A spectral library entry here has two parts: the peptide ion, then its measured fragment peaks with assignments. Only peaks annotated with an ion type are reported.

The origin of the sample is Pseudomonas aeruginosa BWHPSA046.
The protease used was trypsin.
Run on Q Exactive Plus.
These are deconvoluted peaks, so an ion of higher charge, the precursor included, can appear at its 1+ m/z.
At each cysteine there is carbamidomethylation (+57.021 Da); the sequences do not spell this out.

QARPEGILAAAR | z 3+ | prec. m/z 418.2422
101.071;3 "a1"
102.056;3 "E immonium"
112.088;3 "R-NH3 immonium"
158.092;10 "y1-NH3"
175.119;46 "y1"
214.117;3 "internal-AAA"
229.130;6 "y2-NH3"
246.157;6 "y2"
251.162;4 "y5++"
311.159;5 "b6-H2O++"
317.193;36 "y3"
339.178;7 "b3-NH3"
371.204;4 "y4-NH3"
388.230;100 "y4"
501.314;63 "y5"
562.829;8 "y11++"
565.273;6 "b5-NH3"
621.308;5 "b6-H2O"
622.290;29 "b6-NH3"
639.321;50 "b6"
671.424;3 "y7"
724.411;23 "a7"
734.396;8 "b7-H2O"
735.378;26 "b7-NH3"
752.401;29 "b7"
1053.621;5 "y10"
Chance of being right: 0.99

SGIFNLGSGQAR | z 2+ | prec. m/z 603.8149
86.097;100 "L/I immonium"
120.081;17 "F immonium"
175.119;17 "y1"
258.145;22 "b3"
518.275;8 "y5"
575.289;85 "y6"
688.375;25 "y7"
689.367;10 "b7"
802.406;41 "y8"
949.480;35 "y9"
Chance of being right: 0.99